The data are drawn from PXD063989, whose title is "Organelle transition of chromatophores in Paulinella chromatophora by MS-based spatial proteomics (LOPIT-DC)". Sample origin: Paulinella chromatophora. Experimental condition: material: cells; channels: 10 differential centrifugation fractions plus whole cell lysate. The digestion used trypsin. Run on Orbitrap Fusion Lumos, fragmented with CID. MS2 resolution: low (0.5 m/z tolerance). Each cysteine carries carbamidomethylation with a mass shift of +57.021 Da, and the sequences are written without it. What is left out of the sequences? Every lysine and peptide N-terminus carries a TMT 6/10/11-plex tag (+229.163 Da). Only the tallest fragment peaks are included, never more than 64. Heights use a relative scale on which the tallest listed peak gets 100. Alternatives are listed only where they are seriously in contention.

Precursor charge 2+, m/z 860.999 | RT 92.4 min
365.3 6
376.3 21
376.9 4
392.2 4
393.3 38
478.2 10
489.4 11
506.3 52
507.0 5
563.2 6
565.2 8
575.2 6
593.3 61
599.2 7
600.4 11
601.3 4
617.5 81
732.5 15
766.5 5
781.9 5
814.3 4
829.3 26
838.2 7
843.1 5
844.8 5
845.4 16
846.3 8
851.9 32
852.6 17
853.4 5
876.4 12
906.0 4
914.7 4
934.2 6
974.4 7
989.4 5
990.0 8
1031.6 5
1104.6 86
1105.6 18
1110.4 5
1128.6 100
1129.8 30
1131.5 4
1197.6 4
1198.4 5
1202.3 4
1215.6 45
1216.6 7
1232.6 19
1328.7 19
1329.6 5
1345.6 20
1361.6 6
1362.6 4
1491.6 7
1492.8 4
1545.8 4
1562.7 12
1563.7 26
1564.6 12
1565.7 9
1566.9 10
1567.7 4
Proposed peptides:
#1 YLSPGELDQIK [0.99]
PTMs: only the fixed ones
Monoisotopic mass: 1719.9813 Da
Bond coverage: 9 of 10
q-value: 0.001
Measured neutral mass: 1719.983 Da
Peaks accounted for:
1128.6 → y8
1104.6 → b8
617.5 → y3
593.3 → b3
506.3 → b2
1215.6 → y9
393.3 → b1
851.9 → precursor-H2O++
376.3 → y1
1345.6 → b10
1328.7 → y10 or b10-NH3
1232.6 → b9
1105.6 → b8 isotope
845.4 → y5
732.5 → y4
876.4 → b6
600.4 → y3-NH3
489.4 → y2
478.2 → a2
565.2 → y8++ or a3
846.3 → y5 isotope
1216.6 → y9 isotope
575.2 → b3-H2O
365.3 → a1
1031.6 → y7
989.4 → b7
601.3 → y3-NH3 isotope
1197.6 → y9-H2O